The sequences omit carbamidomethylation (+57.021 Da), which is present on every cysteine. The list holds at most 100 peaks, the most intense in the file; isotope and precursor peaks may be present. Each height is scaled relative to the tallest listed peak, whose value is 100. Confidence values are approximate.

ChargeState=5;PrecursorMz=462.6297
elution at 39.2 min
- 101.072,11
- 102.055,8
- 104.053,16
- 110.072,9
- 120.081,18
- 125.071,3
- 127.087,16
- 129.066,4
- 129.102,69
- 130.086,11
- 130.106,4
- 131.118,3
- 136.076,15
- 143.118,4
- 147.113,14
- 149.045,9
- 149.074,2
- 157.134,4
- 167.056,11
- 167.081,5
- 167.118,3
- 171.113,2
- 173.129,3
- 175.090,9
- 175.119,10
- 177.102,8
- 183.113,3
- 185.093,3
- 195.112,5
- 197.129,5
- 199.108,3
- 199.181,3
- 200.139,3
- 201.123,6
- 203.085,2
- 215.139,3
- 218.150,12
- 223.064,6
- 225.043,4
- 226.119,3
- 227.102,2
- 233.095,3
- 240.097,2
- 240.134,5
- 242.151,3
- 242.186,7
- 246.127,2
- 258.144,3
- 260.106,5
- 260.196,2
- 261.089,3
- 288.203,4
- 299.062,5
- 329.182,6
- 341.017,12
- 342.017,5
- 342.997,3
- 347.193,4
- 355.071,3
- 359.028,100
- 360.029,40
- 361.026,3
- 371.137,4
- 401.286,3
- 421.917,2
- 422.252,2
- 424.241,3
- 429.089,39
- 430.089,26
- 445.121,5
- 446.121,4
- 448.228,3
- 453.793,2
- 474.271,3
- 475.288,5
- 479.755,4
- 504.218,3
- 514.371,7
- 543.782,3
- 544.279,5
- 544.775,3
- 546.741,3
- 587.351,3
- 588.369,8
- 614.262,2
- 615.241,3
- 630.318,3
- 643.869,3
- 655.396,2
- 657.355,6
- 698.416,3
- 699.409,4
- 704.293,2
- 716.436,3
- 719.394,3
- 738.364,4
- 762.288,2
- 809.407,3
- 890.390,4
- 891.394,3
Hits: {"AMKDEEKMEIQEMQLKEAK": "50%", "AMKDEEKMELQEMQLKEAK": "50%"}
These differ only by I and L, which have the same mass.
Peak annotations for the leading candidate:
101.072: imm(Q)
102.055: imm(E)
104.053: imm(M)
129.102: y1-H2O
130.086: y1-NH3
130.106: y1-H2O iso1
147.113: y1
175.090: a2
200.139: y2-H2O
201.123: y2-NH3
203.085: b2
218.150: y2
329.182: y3-H2O
347.193: y3
424.241: y7 2+
475.288: y4
479.755: y8-H2O 2+
543.782: y9-H2O 2+
544.279: y9-NH3 2+
544.775: y9-NH3 2+ iso1
546.741: b9 2+
588.369: y5
698.416: y6-H2O
699.409: y6-NH3
704.293: b6
716.436: y6

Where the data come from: Sample from Homo sapiens. Experimental condition: material: peripheral blood mononuclear cells; treatment: untreated control; extract: nuclear proteins; method: Q Exactive LC-MS/MS. The protein sample was treated with trypsin for digestion. These are HCD spectra.